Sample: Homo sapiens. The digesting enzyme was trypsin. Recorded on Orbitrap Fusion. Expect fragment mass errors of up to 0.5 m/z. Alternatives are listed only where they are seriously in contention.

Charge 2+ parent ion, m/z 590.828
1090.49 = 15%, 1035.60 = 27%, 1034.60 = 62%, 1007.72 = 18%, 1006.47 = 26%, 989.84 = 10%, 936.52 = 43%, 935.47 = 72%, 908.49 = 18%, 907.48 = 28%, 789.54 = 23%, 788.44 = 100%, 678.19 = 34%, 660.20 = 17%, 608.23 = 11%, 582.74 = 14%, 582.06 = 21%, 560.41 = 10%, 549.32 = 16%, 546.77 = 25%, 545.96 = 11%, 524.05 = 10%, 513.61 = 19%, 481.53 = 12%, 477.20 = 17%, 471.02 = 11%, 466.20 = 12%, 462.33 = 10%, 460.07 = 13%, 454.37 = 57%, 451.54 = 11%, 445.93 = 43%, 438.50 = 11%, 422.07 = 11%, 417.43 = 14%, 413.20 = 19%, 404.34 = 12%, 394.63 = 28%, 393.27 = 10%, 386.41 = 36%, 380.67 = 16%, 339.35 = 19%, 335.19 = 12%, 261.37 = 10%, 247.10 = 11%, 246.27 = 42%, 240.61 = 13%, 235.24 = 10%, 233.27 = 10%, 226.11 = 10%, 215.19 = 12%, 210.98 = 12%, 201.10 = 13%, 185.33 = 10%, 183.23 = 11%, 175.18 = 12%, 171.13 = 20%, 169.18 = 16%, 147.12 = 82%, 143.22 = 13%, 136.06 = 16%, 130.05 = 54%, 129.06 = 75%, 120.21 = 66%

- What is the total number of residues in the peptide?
  9 residues in total.

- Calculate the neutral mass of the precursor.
  Computed: 1179.641 Da. Method: (m/z − 1.00728) × 2.

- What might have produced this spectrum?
  FIRENQFVK
Conf.: very strong

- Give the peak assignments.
  147.12 is y1, 246.27 is y2, 393.27 is y3, 417.43 is b3, 788.44 is b6, 935.47 is b7, 1034.60 is b8, 129.06 is y1-H2O, 233.27 is a2, 907.48 is a7, 261.37 is y4²⁺ or b2, 582.06 is parent-H2O²⁺, 789.54 is b6+i, 936.52 is b7+i, 1035.60 is b8+i

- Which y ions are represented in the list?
  y1, y2 and y3.

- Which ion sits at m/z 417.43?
  The peak at m/z 417.43 comes from b3, that is, the first 3 residues (FIR), charge 1+.

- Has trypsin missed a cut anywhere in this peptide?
  The chain stayed uncut after R3, which makes 1.

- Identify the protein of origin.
  Ephrin type-A receptor 4 (EPHA4, P54764), residues 136 to 144.